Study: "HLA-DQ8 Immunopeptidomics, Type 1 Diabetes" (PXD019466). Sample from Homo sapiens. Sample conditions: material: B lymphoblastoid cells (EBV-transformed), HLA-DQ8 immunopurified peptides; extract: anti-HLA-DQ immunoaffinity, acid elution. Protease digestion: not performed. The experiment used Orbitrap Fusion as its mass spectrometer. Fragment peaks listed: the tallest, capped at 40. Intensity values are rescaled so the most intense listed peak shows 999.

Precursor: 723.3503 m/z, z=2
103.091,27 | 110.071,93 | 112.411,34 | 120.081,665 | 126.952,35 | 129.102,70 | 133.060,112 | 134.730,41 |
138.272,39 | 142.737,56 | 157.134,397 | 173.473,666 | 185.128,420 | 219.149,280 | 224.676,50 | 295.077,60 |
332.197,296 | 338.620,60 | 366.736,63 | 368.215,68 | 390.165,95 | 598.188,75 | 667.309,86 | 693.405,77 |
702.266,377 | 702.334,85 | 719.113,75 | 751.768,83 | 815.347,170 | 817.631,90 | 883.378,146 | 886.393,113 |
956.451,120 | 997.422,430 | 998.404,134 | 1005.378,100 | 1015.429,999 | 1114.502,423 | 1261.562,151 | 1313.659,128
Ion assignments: 110.071 -> imm. H, 120.081 -> imm. F, 133.060 -> y1, 157.134 -> a2, 185.128 -> b2, 332.197 -> b3, 702.266 -> y6, 815.347 -> y7, 886.393 -> y8, 997.422 -> y9-H2O, 998.404 -> y9-NH3, 1015.429 -> y9, 1114.502 -> y10, 1261.562 -> y11, 1313.659 -> b12
Putative peptide: ALFVEAIHTDTDN
Match confidence: 99%
Alternatives: none
Elemental formula: C63H96N16O23; Theoretical neutral mass: 1444.6834 Da; Explained intensity: 66%; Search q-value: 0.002; Protein's organism: Homo sapiens; Precursor neutral mass: 1444.686 Da